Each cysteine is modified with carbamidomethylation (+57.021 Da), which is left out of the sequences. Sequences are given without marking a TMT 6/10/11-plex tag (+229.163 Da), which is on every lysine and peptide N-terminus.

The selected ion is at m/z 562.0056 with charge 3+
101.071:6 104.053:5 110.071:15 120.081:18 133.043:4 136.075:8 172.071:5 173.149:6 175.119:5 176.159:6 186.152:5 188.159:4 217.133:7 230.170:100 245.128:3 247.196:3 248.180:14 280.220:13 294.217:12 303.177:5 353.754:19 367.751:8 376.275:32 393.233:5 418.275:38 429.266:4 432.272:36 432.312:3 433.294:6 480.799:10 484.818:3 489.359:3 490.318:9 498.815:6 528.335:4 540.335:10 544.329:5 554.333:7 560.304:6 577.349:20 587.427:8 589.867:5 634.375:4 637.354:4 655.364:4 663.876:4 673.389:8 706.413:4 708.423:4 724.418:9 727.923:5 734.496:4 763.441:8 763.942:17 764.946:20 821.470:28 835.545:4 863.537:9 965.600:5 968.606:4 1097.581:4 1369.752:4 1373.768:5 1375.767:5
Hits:
1. KFEPFSNK (firm)
Mods: only the fixed ones
Intensity explained: 49%
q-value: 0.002
Species: Mus musculus
Observed mass: 1682.995 Da
Order not shown by the fragments: none
Ions assigned:
imm(F) 120.081
whole tag 230.170
b1²⁺ 294.217
b2²⁺ 367.751
y1 376.275
b3²⁺ 432.272
b4²⁺ 480.799
y2 490.318
b5²⁺ 554.333
y3 577.349
b1 587.427
y4-H2O 706.413
y4 724.418
b2 734.496
y5 821.470
a3 835.545
b3 863.537
y7 1097.581

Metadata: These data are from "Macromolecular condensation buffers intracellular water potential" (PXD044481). This one is from Mus musculus. Sample conditions: material: primary lung fibroblasts; tmt channels: control, hypoosmotic, hyperosmotic, low temperature, high temperature (duplicates) mixed in one run. The proteins underwent trypsin digestion. Mass spectrometer Q Exactive, fragmentation HCD.